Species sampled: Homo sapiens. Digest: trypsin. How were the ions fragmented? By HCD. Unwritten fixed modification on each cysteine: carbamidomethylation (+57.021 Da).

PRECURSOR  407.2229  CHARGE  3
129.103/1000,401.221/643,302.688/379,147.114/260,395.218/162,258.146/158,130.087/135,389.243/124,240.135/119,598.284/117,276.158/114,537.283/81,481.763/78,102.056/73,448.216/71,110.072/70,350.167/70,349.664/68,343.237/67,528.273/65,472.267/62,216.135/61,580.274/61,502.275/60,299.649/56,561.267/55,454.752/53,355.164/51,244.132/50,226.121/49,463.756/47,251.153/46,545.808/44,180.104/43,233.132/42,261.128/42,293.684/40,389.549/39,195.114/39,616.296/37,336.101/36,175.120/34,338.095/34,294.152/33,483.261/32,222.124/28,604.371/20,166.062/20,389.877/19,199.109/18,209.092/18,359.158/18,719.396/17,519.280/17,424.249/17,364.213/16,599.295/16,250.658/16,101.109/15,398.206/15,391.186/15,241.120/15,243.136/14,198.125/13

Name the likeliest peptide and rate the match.
EKDKDSKLEK
Conf.: 0.90

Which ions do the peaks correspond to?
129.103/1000 y1-H2O,401.221/643 prec-H2O+++,302.688/379 y5++,147.114/260 y1,395.218/162 none,258.146/158 b2,130.087/135 y1-NH3,389.243/124 y3,240.135/119 b2-H2O,598.284/117 b5-H2O,276.158/114 y2,537.283/81 b9++,481.763/78 y8++,102.056/73 a1,448.216/71 none,110.072/70 none,350.167/70 none,349.664/68 none,343.237/67 none,528.273/65 b9-H2O++,472.267/62 none,216.135/61 internal SK,580.274/61 none,502.275/60 none,299.649/56 b5-H2O++,561.267/55 none,454.752/53 none,355.164/51 b3-H2O,244.132/50 internal KD,226.121/49 none,463.756/47 b8-H2O++,251.153/46 none,545.808/44 y9++,180.104/43 none,233.132/42 none,261.128/42 none,293.684/40 y5-H2O++,389.549/39 none,195.114/39 none,616.296/37 b5,336.101/36 none,175.120/34 none,338.095/34 none,294.152/33 none,483.261/32 b4-H2O,222.124/28 none,604.371/20 y5,166.062/20 none,389.877/19 none,199.109/18 none,209.092/18 none,359.158/18 internal DKD,719.396/17 y6,519.280/17 none,424.249/17 y7++,364.213/16 y9+++,599.295/16 none,250.658/16 y4-NH3++,101.109/15 immonium K,398.206/15 none,391.186/15 none,241.120/15 b2-NH3,243.136/14 internal LE,198.125/13 internal SK-H2O